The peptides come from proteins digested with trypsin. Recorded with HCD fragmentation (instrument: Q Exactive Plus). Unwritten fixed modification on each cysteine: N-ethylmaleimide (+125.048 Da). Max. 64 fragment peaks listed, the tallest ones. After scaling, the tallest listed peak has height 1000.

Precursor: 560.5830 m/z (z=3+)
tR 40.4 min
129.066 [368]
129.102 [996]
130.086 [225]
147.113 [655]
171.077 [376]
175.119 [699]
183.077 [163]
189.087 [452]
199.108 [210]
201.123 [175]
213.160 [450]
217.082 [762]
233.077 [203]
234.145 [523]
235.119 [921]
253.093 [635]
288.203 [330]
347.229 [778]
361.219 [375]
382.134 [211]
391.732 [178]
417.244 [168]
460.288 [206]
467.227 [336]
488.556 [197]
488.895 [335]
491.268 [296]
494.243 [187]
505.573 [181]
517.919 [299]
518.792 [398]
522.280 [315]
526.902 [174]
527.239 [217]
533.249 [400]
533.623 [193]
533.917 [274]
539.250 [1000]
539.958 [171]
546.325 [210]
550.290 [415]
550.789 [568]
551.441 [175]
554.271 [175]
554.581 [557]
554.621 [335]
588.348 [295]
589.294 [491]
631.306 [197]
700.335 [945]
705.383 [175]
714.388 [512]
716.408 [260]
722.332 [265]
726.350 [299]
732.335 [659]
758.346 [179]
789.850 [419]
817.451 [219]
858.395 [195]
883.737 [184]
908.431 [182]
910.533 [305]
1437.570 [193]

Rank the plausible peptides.
TDSDM(ox)KLM(ox)HGDELR, 99%

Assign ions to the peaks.
175.119 [y1]; 288.203 [y2]; 417.244 [y3]; 589.294 [y5]; 726.350 [y6]; 631.306 [y10++]; 732.335 [y12++]; 488.556 [y12+++]; 789.850 [y13++]; 526.902 [y13+++]; 217.082 [b2]; 700.335 [y12-CH4SO++]; 189.087 [a2]; 539.250 [precursor-CH4SO+++]; 554.581 [precursor-H2O+++]; 488.895 [y12+++ iso1]; 527.239 [y13+++ iso1]